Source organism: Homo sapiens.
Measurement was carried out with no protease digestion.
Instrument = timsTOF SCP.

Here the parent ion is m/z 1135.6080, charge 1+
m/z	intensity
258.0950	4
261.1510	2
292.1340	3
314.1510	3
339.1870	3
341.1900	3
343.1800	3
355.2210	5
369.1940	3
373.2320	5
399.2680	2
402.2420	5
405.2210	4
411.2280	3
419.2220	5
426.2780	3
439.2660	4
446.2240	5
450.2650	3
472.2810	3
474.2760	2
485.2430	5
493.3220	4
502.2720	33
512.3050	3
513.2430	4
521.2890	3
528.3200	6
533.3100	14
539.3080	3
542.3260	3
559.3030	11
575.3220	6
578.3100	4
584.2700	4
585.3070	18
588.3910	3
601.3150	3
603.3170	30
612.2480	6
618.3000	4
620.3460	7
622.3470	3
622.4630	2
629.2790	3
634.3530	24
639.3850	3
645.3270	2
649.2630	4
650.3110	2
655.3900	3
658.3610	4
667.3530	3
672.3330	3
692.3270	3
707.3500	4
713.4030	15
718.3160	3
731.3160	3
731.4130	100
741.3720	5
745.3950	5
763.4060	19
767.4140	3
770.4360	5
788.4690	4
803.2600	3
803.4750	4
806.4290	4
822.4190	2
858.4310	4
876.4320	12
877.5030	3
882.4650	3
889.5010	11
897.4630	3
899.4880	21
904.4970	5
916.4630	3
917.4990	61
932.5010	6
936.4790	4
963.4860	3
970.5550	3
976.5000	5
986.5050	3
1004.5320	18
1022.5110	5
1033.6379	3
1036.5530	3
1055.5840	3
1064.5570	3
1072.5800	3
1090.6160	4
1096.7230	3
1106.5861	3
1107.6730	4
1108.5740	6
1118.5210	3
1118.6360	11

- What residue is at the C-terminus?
  L/I = leucine or isoleucine.

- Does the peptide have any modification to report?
  Negative.

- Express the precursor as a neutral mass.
  Neutral mass = 1 × (m/z − 1.00728) = 1134.601 Da.

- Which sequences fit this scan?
  * KMLETKWSL 0.90

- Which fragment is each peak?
  373.2320 b3+
405.2210 y3+
472.2810 LETK internal
474.2760 a4+
485.2430 b4-NH3+
502.2720 b4+
533.3100 y4+
575.3220 a5+
585.3070 b5-H2O+
603.3170 b5+
634.3530 y5+
713.4030 b6-H2O+
731.4130 b6+
745.3950 y6-H2O+
763.4060 y6+
889.5010 a7+
899.4880 b7-H2O+
917.4990 b7+
986.5050 b8-H2O+
1004.5320 b8+

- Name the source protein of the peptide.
  Keratin, type II cytoskeletal 8 (KRT8, P05787), residues 117 to 125.

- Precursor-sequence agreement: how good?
  Error -8.8 ppm vs. calculated m/z 1135.6180.